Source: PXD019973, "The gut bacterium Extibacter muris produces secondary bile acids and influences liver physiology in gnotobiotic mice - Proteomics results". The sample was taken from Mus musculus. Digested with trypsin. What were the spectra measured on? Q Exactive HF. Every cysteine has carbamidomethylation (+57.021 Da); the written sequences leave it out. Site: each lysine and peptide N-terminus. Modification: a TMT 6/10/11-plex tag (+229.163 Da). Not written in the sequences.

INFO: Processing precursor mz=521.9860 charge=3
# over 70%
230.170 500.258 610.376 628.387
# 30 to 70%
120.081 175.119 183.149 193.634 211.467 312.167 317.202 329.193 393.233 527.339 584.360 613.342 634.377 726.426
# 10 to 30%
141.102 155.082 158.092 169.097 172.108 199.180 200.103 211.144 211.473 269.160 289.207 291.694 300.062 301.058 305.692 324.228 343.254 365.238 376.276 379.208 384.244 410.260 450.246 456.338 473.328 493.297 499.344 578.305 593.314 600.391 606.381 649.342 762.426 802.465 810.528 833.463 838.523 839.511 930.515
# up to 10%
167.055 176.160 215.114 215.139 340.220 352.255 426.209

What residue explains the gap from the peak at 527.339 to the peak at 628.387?
gap=101.048; residue=threonine (T); residue mass=101.048

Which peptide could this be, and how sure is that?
{"SPLTPILLGNPGR": "99%"}

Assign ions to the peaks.
ion	m/z
y5+	500.258
b4-H2O+	610.376
b4+	628.387
whole tag	230.170
y7+	726.426
b3+	527.339
internal PL-CO	183.149
y6+	613.342
y3-NH3+	312.167
b1+	317.202
y3+	329.193
y1+	175.119
internal PL	211.144
b6+	838.523
a3+	499.344
y1-NH3+	158.092
internal PG	155.082
a4+	600.391
a1+	289.207
y8+	839.511
a6+	810.528
internal PIL	324.228
y4-NH3+	426.209
internal LT	215.139
y2-NH3+	215.114

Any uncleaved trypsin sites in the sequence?
Zero.

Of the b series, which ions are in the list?
b1, b3, b4 and b6.

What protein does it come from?
11-beta-hydroxysteroid dehydrogenase 1 (Hsd11b1, P50172), residues 261 to 273.